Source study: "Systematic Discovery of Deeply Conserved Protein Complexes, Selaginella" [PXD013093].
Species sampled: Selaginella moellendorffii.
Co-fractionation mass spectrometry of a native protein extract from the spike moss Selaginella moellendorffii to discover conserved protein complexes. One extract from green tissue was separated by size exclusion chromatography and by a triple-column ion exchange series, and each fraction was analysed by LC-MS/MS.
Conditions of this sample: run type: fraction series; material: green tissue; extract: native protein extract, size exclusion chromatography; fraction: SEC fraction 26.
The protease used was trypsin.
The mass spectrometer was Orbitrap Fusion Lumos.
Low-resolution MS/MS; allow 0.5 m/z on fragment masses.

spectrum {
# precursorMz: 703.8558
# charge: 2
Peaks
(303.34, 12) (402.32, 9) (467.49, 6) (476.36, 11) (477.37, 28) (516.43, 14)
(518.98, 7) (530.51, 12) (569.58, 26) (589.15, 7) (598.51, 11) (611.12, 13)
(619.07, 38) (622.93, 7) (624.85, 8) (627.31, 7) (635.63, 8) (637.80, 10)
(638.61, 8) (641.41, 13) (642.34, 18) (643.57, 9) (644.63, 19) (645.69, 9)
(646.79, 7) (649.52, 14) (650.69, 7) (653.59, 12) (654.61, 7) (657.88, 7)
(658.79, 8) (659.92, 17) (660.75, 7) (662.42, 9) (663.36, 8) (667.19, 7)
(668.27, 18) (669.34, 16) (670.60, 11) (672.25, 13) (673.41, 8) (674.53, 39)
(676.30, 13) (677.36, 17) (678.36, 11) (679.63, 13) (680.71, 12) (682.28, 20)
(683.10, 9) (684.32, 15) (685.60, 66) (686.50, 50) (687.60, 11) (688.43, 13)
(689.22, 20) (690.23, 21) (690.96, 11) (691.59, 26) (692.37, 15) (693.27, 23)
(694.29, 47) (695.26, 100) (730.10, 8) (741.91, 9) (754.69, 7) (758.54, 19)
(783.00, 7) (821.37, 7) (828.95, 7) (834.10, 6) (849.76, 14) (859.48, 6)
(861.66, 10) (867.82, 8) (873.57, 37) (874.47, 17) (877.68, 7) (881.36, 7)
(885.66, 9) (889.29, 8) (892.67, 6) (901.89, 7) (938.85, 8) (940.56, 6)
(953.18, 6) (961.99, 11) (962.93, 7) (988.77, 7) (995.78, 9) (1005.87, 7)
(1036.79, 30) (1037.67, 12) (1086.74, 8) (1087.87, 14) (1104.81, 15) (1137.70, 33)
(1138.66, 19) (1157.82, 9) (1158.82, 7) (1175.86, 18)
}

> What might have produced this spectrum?
GLVTYDNNQVAGR
P(correct): 0.99

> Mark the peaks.
303.34: y3
402.32: y4
516.43: b5-H2O
518.98: y9 2+
530.51: y5
569.58: y10 2+
619.07: y11 2+
644.63: y6
645.69: y6 M+1
649.52: b6
650.69: b6 M+1
695.26: precursor-H2O 2+
758.54: y7
859.48: b8-H2O
873.57: y8
874.47: y8 M+1
877.68: b8
988.77: b9-NH3
1036.79: y9
1037.67: y9 M+1
1086.74: b10-H2O
1104.81: b10
1137.70: y10
1138.66: y10 M+1
1157.82: b11-H2O
1175.86: b11